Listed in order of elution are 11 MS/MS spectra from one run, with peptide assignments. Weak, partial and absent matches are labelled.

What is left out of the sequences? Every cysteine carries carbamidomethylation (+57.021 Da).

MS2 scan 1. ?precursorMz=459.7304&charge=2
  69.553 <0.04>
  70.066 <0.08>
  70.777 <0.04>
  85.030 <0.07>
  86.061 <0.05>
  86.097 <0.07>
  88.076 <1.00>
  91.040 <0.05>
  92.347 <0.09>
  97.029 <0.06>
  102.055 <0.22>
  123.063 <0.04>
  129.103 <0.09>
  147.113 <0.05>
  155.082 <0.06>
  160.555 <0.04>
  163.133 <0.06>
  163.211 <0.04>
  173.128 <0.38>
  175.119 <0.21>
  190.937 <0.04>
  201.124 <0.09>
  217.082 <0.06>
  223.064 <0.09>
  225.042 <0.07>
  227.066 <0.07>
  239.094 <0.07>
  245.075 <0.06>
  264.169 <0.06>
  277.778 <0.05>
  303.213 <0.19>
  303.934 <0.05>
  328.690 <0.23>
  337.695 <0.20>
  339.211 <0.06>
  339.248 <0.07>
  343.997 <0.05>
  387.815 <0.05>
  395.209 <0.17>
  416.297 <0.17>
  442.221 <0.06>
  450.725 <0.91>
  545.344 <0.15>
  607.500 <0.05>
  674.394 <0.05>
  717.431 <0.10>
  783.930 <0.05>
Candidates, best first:
  EDEEIKR [0.99]
Source protein: Periostin (POSTN, Q15063)
Labelled peaks: 175.119 = y_1 | 303.213 = y_2 | 416.297 = y_3 | 545.344 = y_4 | 674.394 = y_5 | 337.695 = y_5^2 | 395.209 = y_6^2 | 245.075 = b_2 | 264.169 = y_4-18^2 | 328.690 = y_5-18^2 | 227.066 = b_2-18 | 102.055 = a_1 | 217.082 = a_2 | 450.725 = precursor-18^2 | 86.097 = immonium L/I

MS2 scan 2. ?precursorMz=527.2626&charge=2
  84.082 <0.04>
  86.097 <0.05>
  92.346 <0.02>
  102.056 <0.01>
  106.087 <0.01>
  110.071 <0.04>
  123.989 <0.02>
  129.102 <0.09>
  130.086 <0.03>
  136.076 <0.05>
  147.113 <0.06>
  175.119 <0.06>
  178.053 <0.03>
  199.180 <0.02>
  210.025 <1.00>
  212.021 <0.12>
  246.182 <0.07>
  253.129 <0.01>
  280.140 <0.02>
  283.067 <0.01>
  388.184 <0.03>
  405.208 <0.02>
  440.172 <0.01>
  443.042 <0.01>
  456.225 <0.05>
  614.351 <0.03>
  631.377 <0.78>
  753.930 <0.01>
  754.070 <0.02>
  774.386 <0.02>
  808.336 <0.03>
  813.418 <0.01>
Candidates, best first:
  AAHCVGPDVK [0.85]
  another sequence or form [0.15]
Labelled peaks: 147.113 = y_1 | 246.182 = y_2 | 614.351 = y_6 | 774.386 = y_7 | 456.225 = y_8^2 | 280.140 = b_3 | 440.172 = b_4 | 808.336 = b_8 | 129.102 = y_1-18 | 130.086 = y_1-17 | 84.082 = immonium K-17 | 110.071 = immonium H

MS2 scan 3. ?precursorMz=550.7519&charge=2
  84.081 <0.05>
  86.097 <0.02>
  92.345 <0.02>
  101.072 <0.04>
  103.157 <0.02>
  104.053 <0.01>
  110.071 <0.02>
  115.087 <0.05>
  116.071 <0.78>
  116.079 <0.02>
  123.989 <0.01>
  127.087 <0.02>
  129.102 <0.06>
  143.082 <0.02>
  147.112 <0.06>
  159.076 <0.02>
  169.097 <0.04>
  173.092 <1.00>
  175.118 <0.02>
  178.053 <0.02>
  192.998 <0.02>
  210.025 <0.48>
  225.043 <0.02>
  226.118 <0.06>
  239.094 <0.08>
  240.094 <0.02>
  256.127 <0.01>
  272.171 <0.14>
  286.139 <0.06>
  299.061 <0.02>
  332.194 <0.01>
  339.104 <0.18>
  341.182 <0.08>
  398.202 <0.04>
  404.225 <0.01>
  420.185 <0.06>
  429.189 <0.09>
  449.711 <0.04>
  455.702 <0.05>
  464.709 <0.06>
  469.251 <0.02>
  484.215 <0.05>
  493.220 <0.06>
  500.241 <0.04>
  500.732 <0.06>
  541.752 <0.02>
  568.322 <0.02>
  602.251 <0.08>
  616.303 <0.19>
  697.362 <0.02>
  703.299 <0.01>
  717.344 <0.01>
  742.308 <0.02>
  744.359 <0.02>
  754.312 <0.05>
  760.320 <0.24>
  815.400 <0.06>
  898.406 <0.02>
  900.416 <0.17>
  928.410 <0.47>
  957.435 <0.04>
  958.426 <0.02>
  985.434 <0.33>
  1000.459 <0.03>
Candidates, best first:
  SGDRGETGPAGP [0.99]
Source protein: Collagen alpha-1(I) chain (COL1A1, P02452)
Labelled peaks: 116.071 = y_1 | 173.092 = y_2 | 341.182 = y_4 | 398.202 = y_5 | 602.251 = b_6 | 703.299 = b_7 | 760.320 = b_8 | 429.189 = b_9^2 | 928.410 = b_10 | 464.709 = b_10^2 | 985.434 = b_11 | 493.220 = b_11^2 | 226.118 = y_3-18 | 742.308 = b_8-18 | 420.185 = b_9-18^2 | 455.702 = b_10-18^2 | 484.215 = b_11-18^2 | 900.416 = a_10 | 957.435 = a_11 | 159.076 = int. TG | 169.097 = int. PA | 256.127 = int. TGP

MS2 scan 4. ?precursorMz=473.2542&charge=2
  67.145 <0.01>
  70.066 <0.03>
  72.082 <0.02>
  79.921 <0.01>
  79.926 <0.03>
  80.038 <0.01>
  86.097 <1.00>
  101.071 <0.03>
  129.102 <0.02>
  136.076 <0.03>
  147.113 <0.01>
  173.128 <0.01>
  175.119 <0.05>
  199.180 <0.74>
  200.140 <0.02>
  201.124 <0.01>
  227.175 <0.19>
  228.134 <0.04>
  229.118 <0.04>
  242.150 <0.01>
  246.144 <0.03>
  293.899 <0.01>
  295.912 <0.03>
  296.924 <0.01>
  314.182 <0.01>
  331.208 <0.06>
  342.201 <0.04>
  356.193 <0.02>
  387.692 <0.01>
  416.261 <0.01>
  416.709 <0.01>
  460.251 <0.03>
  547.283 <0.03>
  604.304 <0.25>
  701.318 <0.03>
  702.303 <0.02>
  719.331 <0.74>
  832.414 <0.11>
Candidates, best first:
  LLDGSEGVR [0.99]
Source protein: Collagen alpha-3(VI) chain (COL6A3, P12111)
Labelled peaks: 175.119 = y_1 | 331.208 = y_3 | 460.251 = y_4 | 547.283 = y_5 | 604.304 = y_6 | 719.331 = y_7 | 832.414 = y_8 | 416.709 = y_8^2 | 227.175 = b_2 | 342.201 = b_3 | 314.182 = y_3-17 | 701.318 = y_7-18 | 702.303 = y_7-17 | 199.180 = a_2 | 201.124 = int. LD-28 | 229.118 = int. LD | 72.082 = immonium V | 86.097 = immonium L/I

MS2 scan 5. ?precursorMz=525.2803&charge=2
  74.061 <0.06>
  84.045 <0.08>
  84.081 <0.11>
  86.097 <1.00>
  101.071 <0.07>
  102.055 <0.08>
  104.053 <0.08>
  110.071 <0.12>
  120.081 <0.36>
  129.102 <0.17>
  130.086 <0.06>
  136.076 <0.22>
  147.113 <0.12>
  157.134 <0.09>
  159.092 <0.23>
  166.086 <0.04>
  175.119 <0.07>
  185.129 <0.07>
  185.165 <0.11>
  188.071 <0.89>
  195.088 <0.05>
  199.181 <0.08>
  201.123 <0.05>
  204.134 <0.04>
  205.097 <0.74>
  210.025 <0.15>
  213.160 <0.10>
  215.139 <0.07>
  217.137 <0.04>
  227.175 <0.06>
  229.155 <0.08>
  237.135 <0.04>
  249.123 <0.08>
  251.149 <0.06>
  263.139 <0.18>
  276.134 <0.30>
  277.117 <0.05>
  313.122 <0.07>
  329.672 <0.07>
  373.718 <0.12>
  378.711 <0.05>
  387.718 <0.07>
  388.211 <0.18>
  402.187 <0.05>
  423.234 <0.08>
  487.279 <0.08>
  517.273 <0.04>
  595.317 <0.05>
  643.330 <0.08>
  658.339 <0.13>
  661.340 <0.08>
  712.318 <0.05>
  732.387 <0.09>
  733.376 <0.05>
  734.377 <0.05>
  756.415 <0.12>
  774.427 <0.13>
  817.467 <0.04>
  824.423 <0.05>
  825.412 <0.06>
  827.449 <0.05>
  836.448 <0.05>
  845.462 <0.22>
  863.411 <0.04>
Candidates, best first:
  LHHVSSLAW [0.99]
Source protein: WD repeat-containing protein 1 (WDR1, O75083)
Labelled peaks: 205.097 = y_1 | 276.134 = y_2 | 251.149 = b_2 | 388.211 = b_3 | 487.279 = b_4 | 661.340 = b_6 | 774.427 = b_7 | 387.718 = b_7^2 | 845.462 = b_8 | 423.234 = b_8^2 | 643.330 = b_6-18 | 756.415 = b_7-18 | 378.711 = b_7-18^2 | 827.449 = b_8-18 | 817.467 = a_8 | 157.134 = int. LA-28 | 185.129 = int. LA | 201.123 = int. SL | 237.135 = int. HV | 86.097 = immonium L/I | 110.071 = immonium H | 159.092 = immonium W

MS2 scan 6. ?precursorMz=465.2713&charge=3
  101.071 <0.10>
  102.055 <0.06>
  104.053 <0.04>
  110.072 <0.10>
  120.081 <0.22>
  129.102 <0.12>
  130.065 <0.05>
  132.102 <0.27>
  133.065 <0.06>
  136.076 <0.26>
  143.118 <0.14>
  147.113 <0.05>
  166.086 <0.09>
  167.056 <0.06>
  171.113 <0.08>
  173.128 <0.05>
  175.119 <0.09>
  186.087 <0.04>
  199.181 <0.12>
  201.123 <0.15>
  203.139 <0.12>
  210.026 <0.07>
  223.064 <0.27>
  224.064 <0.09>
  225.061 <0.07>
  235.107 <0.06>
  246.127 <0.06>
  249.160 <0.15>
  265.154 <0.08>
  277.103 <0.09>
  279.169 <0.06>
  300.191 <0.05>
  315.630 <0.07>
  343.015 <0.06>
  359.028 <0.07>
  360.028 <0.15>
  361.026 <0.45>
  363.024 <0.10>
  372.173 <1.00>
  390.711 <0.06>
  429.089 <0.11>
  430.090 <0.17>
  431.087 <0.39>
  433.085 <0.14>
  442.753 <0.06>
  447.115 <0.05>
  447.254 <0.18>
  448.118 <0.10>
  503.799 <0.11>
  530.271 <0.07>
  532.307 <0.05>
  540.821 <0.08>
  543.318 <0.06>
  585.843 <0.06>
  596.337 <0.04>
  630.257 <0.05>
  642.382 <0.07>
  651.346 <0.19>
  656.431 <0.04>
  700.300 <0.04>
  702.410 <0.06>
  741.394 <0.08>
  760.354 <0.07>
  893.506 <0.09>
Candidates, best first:
  KLMHQAALLGQAL [0.90]
Labelled peaks: 132.102 = y_1 | 203.139 = y_2 | 390.711 = b_7^2 | 893.506 = b_8 | 447.254 = b_8^2 | 503.799 = b_9^2 | 532.307 = b_10^2 | 596.337 = b_11^2 | 101.071 = immonium Q | 104.053 = immonium M | 110.072 = immonium H

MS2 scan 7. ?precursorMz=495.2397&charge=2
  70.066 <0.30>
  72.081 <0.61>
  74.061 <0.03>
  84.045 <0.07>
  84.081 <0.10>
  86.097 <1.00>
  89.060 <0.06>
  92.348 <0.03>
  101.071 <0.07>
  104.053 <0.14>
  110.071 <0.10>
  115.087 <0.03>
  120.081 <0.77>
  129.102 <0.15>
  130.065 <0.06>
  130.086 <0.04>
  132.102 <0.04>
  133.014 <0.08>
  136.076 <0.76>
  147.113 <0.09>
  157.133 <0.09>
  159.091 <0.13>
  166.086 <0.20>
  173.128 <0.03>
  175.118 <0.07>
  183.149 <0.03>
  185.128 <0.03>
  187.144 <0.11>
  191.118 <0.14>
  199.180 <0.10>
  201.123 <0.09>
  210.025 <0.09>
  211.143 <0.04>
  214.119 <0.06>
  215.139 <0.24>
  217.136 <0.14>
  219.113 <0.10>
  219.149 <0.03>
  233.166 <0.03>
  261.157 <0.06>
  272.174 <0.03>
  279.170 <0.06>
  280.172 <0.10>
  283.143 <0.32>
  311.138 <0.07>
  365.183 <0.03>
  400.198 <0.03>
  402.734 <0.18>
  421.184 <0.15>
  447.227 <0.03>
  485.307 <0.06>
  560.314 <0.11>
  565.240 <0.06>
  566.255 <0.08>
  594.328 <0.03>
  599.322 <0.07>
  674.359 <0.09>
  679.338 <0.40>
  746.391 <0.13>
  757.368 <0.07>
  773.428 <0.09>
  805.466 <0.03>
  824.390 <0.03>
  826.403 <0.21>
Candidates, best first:
  YFIRDEF [0.50]
  another sequence or form [0.50]
Labelled peaks: 166.086 = y_1 | 566.255 = y_4 | 679.338 = y_5 | 826.403 = y_6 | 311.138 = b_2 | 824.390 = b_6 | 283.143 = a_2 | 261.157 = int. FI | 84.045 = immonium E-18 | 86.097 = immonium L/I | 120.081 = immonium F | 136.076 = immonium Y

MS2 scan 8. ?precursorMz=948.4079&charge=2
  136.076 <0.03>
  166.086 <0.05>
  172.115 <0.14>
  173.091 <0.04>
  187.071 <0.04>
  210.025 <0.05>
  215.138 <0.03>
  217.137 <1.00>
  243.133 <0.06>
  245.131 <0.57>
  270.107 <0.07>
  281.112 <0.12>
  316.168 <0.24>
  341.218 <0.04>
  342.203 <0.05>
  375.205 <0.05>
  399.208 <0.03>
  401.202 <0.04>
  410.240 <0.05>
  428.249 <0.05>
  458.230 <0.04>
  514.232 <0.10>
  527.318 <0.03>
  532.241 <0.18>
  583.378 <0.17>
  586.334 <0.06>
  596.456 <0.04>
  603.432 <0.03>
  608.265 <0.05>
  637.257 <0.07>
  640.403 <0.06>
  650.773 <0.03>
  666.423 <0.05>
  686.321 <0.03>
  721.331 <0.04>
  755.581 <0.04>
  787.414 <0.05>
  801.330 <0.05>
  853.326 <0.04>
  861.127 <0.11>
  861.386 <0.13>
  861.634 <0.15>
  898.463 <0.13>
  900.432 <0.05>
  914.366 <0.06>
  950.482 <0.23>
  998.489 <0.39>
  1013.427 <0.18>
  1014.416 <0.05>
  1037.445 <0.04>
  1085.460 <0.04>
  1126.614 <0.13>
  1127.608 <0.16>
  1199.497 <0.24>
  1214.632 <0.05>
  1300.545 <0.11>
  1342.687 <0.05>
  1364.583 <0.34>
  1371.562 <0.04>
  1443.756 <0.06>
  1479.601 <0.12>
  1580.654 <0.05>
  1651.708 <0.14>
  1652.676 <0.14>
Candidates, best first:
  MIATDPDDTHAYNVADF [0.85]
  another sequence or form [0.15]
Source protein: Collagen alpha-1(XII) chain (COL12A1, Q99715)
Labelled peaks: 166.086 = y_1 | 281.112 = y_2 | 1364.583 = y_12 | 1479.601 = y_13 | 1580.654 = y_14 | 245.131 = b_2 | 316.168 = b_3 | 532.241 = b_5 | 399.208 = b_4-18 | 514.232 = b_5-18 | 217.137 = a_2 | 173.091 = int. AT | 187.071 = int. AD | 401.202 = int. IATD | 637.257 = int. PDDTHA | 136.076 = immonium Y

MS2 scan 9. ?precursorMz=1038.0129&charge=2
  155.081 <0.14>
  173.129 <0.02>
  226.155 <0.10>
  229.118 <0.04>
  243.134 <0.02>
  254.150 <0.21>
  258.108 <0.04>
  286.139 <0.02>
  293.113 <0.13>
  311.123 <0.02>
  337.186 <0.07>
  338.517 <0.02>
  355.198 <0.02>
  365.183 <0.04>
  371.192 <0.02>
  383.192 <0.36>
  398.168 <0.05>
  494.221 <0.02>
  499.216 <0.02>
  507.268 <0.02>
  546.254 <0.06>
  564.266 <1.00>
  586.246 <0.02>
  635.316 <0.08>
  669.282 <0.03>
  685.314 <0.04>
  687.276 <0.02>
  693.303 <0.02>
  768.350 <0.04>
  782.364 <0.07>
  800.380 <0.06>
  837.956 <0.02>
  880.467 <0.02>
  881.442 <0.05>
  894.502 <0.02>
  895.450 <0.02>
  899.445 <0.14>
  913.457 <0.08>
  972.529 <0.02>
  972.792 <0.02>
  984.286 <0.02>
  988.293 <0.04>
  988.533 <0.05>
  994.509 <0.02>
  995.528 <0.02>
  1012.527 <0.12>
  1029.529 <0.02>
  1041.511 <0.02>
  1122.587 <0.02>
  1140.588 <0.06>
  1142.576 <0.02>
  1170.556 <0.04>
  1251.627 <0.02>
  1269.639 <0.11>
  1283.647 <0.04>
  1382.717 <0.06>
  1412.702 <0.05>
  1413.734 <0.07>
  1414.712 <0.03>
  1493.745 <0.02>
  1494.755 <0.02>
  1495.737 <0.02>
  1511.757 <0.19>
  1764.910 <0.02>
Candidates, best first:
  VPGDQTSTIIQELEPGVEY [0.99]
Source protein: Tenascin (TNC, P24821)
Labelled peaks: 311.123 = y_2 | 564.266 = y_5 | 693.303 = y_6 | 254.150 = b_3 | 685.314 = b_7 | 899.445 = b_9 | 1012.527 = b_10 | 1140.588 = b_11 | 1269.639 = b_12 | 1382.717 = b_13 | 1511.757 = b_14 | 1764.910 = b_17 | 293.113 = y_2-18 | 546.254 = y_5-18 | 768.350 = b_8-18 | 881.442 = b_9-18 | 1122.587 = b_11-18 | 1251.627 = b_12-18 | 1493.745 = b_14-18 | 226.155 = a_3 | 155.081 = int. PG | 229.118 = int. VE | 243.134 = int. EL | 258.108 = int. QE | 286.139 = int. GVE | 371.192 = int. IQE | 383.192 = int. EPGV | 398.168 = int. PGDQ | 499.216 = int. PGDQT | 586.246 = int. PGDQTS | 1494.755 = b_14-18 13C

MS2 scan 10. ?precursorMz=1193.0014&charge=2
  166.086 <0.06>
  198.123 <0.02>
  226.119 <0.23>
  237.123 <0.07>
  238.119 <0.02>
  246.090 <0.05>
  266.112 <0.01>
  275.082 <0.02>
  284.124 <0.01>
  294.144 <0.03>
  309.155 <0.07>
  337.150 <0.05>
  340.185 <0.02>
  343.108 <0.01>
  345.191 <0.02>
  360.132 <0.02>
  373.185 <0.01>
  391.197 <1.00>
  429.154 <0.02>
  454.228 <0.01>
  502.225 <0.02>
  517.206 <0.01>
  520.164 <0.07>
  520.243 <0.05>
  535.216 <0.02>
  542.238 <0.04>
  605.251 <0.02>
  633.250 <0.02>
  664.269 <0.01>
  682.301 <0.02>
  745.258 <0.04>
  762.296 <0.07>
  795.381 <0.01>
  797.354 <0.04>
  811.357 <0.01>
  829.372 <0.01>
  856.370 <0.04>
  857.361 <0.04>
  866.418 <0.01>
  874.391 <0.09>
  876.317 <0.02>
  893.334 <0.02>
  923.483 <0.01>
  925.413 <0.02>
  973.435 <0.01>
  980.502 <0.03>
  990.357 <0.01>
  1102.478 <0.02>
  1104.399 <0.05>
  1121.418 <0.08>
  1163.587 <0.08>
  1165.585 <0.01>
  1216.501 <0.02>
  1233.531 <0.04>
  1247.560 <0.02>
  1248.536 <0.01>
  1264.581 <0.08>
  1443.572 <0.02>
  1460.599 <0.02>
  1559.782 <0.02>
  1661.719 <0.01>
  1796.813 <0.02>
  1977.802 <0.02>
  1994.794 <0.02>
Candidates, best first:
  NMNCIEMGGNPLENSGFEPGAF [0.99]
Source protein: Biglycan (BGN, P21810)
Labelled peaks: 166.086 = y_1 | 237.123 = y_2 | 294.144 = y_3 | 391.197 = y_4 | 520.243 = y_5 | 811.357 = y_8 | 925.413 = y_9 | 1264.581 = y_12 | 246.090 = b_2 | 360.132 = b_3 | 520.164 = b_4 | 633.250 = b_5 | 762.296 = b_6 | 893.334 = b_7 | 1121.418 = b_10 | 1460.599 = b_13 | 1994.794 = b_18 | 373.185 = y_4-18 | 502.225 = y_5-18 | 1247.560 = y_12-17 | 343.108 = b_3-17 | 745.258 = b_6-17 | 876.317 = b_7-17 | 990.357 = b_9-17 | 1104.399 = b_10-17 | 1443.572 = b_13-17 | 1977.802 = b_18-17 | 605.251 = a_5 | 226.119 = int. PGA | 266.112 = int. EPG-18 | 275.082 = int. NC | 284.124 = int. EPG | 340.185 = int. PLE | 454.228 = int. NPLE | 517.206 = int. NCIE

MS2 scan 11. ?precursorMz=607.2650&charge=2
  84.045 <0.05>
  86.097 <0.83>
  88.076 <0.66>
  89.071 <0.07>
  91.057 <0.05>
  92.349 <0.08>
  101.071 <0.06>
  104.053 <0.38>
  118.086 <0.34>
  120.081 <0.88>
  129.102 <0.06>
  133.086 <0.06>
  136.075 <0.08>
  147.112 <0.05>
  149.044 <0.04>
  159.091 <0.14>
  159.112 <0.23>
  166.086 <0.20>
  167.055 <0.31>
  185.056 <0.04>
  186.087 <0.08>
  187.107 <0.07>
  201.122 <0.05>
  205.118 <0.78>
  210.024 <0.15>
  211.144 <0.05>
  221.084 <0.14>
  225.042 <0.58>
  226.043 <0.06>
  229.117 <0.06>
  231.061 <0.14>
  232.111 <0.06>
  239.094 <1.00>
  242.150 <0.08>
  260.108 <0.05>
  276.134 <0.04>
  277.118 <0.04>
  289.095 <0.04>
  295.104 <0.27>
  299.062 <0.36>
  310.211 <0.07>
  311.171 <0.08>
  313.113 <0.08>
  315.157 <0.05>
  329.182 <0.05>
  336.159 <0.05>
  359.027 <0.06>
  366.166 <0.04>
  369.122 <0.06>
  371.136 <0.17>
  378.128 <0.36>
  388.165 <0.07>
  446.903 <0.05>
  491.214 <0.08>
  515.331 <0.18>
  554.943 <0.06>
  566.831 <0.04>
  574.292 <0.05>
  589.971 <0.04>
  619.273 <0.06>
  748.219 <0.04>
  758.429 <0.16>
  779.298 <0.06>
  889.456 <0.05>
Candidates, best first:
  DDFIQCVMSV [0.99]
Source protein: Sorcin (SRI, P30626)
Labelled peaks: 118.086 = y_1 | 205.118 = y_2 | 336.159 = y_3 | 231.061 = b_2 | 378.128 = b_3 | 491.214 = b_4 | 619.273 = b_5 | 779.298 = b_6 | 187.107 = y_2-18 | 388.165 = int. QCV | 84.045 = immonium Q-17 | 86.097 = immonium L/I | 101.071 = immonium Q | 104.053 = immonium M | 120.081 = immonium F

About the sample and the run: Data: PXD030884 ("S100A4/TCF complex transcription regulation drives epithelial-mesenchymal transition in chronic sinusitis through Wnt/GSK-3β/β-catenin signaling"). Organism of origin: Homo sapiens. Experimental condition: material: nasal mucosa tissue; clinical group: chronic rhinosinusitis. The protein sample was treated with trypsin for digestion. Acquisition details: instrument Q Exactive HF, fragmentation HCD.